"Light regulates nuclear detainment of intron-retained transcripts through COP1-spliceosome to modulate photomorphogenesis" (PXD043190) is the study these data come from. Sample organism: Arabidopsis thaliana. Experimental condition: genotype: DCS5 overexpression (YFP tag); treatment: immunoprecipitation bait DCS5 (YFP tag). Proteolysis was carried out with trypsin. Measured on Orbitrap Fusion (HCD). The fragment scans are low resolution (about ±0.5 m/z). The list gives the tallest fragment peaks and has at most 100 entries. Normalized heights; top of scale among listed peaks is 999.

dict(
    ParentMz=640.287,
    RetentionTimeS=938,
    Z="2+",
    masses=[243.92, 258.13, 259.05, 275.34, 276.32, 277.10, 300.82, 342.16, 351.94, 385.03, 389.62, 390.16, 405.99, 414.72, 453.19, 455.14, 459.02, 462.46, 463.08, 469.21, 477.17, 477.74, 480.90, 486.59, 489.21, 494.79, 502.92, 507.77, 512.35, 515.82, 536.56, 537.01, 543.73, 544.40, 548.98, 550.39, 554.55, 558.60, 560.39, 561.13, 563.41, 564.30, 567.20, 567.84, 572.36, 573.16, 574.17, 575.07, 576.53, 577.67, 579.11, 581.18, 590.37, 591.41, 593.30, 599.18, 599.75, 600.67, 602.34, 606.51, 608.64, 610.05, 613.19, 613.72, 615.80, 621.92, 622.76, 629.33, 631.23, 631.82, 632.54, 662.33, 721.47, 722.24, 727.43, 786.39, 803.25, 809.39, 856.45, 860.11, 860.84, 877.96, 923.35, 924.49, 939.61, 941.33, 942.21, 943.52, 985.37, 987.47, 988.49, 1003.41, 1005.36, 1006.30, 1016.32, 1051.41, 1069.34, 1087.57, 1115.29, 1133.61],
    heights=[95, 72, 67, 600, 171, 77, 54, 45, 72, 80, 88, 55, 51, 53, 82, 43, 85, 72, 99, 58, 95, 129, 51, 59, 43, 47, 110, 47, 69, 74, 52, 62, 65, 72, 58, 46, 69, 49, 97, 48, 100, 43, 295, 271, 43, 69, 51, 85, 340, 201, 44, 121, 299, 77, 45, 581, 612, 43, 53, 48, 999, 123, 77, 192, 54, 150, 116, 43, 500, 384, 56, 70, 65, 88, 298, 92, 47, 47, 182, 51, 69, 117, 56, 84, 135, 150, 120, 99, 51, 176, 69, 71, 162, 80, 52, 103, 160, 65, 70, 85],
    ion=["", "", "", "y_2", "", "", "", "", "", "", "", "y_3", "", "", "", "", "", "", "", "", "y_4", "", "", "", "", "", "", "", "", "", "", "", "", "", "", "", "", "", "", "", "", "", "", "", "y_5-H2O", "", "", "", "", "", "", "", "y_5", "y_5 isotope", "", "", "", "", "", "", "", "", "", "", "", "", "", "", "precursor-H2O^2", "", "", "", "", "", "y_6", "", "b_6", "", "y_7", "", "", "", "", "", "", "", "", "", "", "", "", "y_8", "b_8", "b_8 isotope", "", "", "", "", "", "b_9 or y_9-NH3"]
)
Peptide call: EM[+15.9949]M[+15.9949]EHLSDKK, 99%
Calculated mass: 1278.5584 Da
Matched intensity: 21%
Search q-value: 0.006
Neutral mass: 1278.559 Da